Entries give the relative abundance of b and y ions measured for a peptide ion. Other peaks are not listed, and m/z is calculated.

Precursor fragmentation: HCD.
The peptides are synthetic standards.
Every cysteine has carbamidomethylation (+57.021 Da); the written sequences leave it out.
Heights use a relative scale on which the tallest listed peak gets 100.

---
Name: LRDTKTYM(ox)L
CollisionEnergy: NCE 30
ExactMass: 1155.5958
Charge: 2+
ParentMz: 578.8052
mzs: [522.263, 279.137, 513.258, 614.362, 878.473, 439.740, 442.201, 270.192, 385.219, 715.410, 772.391, 887.418]
intensities: [100, 38, 29, 29, 29, 19, 14, 10, 10, 10, 5, 5]
assignment: ["y(8)++", "y(2)+", "b(8)++", "b(5)+", "b(7)+", "b(7)++", "y(3)+", "b(2)+", "b(3)+", "b(6)+", "y(6)+", "y(7)+"]

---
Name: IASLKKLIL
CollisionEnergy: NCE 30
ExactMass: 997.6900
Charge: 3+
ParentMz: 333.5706
mzs: [132.102, 364.276, 443.310, 641.434, 407.792, 614.460, 377.763, 245.186, 754.519, 486.365, 185.128, 434.305, 727.544, 321.221, 513.340, 272.160, 814.576, 385.245]
intensities: [100, 90, 89, 72, 69, 55, 31, 30, 29, 27, 18, 18, 15, 14, 8, 6, 5, 3]
assignment: ["y(1)+", "y(6)++", "y(8)++", "b(6)+", "y(7)++", "y(5)+", "b(7)++", "y(2)+", "b(7)+", "y(4)+", "b(2)+", "b(8)++", "y(6)+", "b(6)++", "b(5)+", "b(3)+", "y(7)+", "b(4)+"]

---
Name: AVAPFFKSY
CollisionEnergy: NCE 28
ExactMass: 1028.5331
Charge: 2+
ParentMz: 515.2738
mzs: [394.703, 788.398, 171.113, 430.221, 859.435, 242.150, 691.345, 544.277, 397.208, 182.081, 269.113, 346.176, 848.466]
intensities: [100, 55, 52, 40, 25, 20, 15, 11, 8, 4, 3, 3, 1]
assignment: ["y(6)++", "y(6)+", "b(2)+", "y(7)++", "y(7)+", "b(3)+", "y(5)+", "y(4)+", "y(3)+", "y(1)+", "y(2)+", "y(5)++", "b(8)+"]

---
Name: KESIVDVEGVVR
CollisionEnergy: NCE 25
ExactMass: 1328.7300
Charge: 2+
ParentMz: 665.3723
mzs: [1072.600, 872.484, 773.415, 1201.642, 658.388, 672.356, 430.277, 258.145, 458.261, 175.119, 557.329, 985.568, 559.320, 900.467, 345.177, 1155.626]
intensities: [100, 81, 71, 63, 59, 36, 30, 26, 24, 23, 21, 19, 18, 11, 9, 8]
assignment: ["y(10)+", "y(8)+", "y(7)+", "y(11)+", "y(6)+", "b(6)+", "y(4)+", "b(2)+", "b(4)+", "y(1)+", "b(5)+", "y(9)+", "y(5)+", "b(8)+", "b(3)+", "b(11)+"]

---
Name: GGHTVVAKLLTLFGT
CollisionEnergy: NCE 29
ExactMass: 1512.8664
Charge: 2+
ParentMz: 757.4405
mzs: [252.109, 353.157, 452.225, 551.294, 595.866, 669.401, 622.331, 324.155, 539.324, 1062.656, 976.594, 1190.726, 863.510, 963.587, 697.911, 1077.641, 1161.724, 700.419, 750.426, 538.287, 437.239, 432.259, 488.801, 1262.772, 177.087, 651.371, 892.550, 120.066, 1337.794, 764.455, 375.716]
intensities: [100, 98, 97, 71, 62, 57, 55, 46, 43, 43, 42, 33, 32, 32, 25, 23, 23, 22, 21, 20, 18, 17, 17, 17, 15, 15, 15, 11, 6, 4, 2]
assignment: ["b(3)+", "b(4)+", "b(5)+", "b(6)+", "b(12)++", "b(13)++", "b(7)+", "y(3)+", "b(11)++", "y(10)+", "b(10)+", "b(12)+", "b(9)+", "y(9)+", "b(14)++", "b(11)+", "y(11)+", "y(13)++", "b(8)+", "y(5)+", "y(4)+", "b(9)++", "b(10)++", "y(12)+", "y(2)+", "y(6)+", "y(8)+", "y(1)+", "b(13)+", "y(7)+", "b(8)++"]

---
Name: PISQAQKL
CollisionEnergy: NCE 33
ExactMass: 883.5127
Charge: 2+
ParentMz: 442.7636
mzs: [674.383, 260.197, 211.144, 787.467, 459.293, 497.272, 426.235, 298.176, 388.255, 625.330, 132.102, 587.351, 753.425, 377.216, 294.179]
intensities: [100, 48, 39, 29, 21, 20, 19, 15, 11, 9, 7, 6, 3, 2, 1]
assignment: ["y(6)+", "y(2)+", "b(2)+", "y(7)+", "y(4)+", "b(5)+", "b(4)+", "b(3)+", "y(3)+", "b(6)+", "y(1)+", "y(5)+", "b(7)+", "b(7)++", "y(5)++"]

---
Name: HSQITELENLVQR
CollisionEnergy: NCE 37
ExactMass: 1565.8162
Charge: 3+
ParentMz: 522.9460
mzs: [175.119, 629.373, 402.246, 696.331, 758.416, 353.157, 466.241, 303.178, 515.330, 809.415, 225.098, 567.289, 1052.501, 871.500]
intensities: [100, 71, 65, 59, 45, 41, 30, 29, 25, 25, 23, 19, 14, 12]
assignment: ["y(1)+", "y(5)+", "y(3)+", "b(6)+", "y(6)+", "b(3)+", "b(4)+", "y(2)+", "y(4)+", "b(7)+", "b(2)+", "b(5)+", "b(9)+", "y(7)+"]

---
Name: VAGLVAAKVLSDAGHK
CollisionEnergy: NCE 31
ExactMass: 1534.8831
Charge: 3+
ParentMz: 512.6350
mzs: [683.396, 718.915, 598.343, 171.113, 548.809, 228.134, 513.291, 727.373, 614.289, 826.442, 341.218, 412.230, 654.885, 147.113, 954.537, 1025.574, 477.772, 1096.611, 284.172, 527.257, 440.287, 809.524, 307.648, 511.324]
intensities: [100, 71, 40, 36, 25, 19, 18, 16, 15, 15, 13, 12, 9, 8, 8, 7, 5, 5, 4, 3, 2, 2, 1, 1]
assignment: ["y(14)++", "y(15)++", "y(12)++", "b(2)+", "y(11)++", "b(3)+", "y(10)++", "y(7)+", "y(6)+", "y(8)+", "b(4)+", "y(4)+", "y(13)++", "y(1)+", "y(9)+", "y(10)+", "y(9)++", "y(11)+", "y(2)+", "y(5)+", "b(5)+", "b(9)+", "y(6)++", "b(6)+"]

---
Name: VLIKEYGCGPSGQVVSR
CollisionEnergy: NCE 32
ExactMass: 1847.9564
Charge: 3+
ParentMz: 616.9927
mzs: [645.368, 732.400, 829.453, 213.160, 415.230, 460.288, 886.474, 818.909, 361.219, 262.151, 762.367, 588.346, 175.119, 1020.518, 443.741, 875.451, 803.466, 1103.526, 963.497, 746.445, 1046.505, 1266.590, 583.381, 1395.632, 326.244, 523.756, 482.252, 510.763, 552.267, 454.339, 698.320, 1204.603]
intensities: [100, 91, 82, 76, 65, 60, 59, 54, 51, 34, 33, 30, 29, 26, 20, 18, 14, 14, 12, 11, 11, 10, 8, 8, 6, 5, 4, 4, 4, 3, 3, 3]
assignment: ["y(6)+", "y(7)+", "y(8)+", "b(2)+", "y(8)++", "y(4)+", "y(9)+", "y(15)++", "y(3)+", "y(2)+", "y(14)++", "y(5)+", "y(1)+", "b(9)+", "y(9)++", "y(16)++", "b(7)+", "y(11)+", "b(8)+", "b(6)+", "y(10)+", "y(12)+", "b(5)+", "y(13)+", "b(3)+", "y(10)++", "b(8)++", "b(9)++", "y(11)++", "b(4)+", "y(13)++", "b(11)+"]

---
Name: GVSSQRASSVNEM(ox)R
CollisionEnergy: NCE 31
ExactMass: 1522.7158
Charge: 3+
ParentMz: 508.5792
mzs: [684.320, 157.097, 640.804, 565.240, 675.309, 597.288, 322.154, 244.129, 451.197, 664.308, 751.340, 860.422, 175.119, 533.259]
intensities: [100, 16, 13, 8, 6, 5, 3, 2, 2, 2, 2, 2, 1, 1]
assignment: ["y(12)++", "b(2)+", "y(11)++", "y(4)+", "b(13)++", "y(10)++", "y(2)+", "b(3)+", "y(3)+", "y(5)+", "y(6)+", "b(9)+", "y(1)+", "y(9)++"]

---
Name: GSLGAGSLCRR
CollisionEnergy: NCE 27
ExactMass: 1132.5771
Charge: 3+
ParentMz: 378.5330
mzs: [438.727, 495.269, 410.216, 374.698, 145.061, 175.119]
intensities: [100, 29, 12, 7, 3, 3]
assignment: ["y(8)++", "y(9)++", "y(7)++", "y(6)++", "b(2)+", "y(1)+"]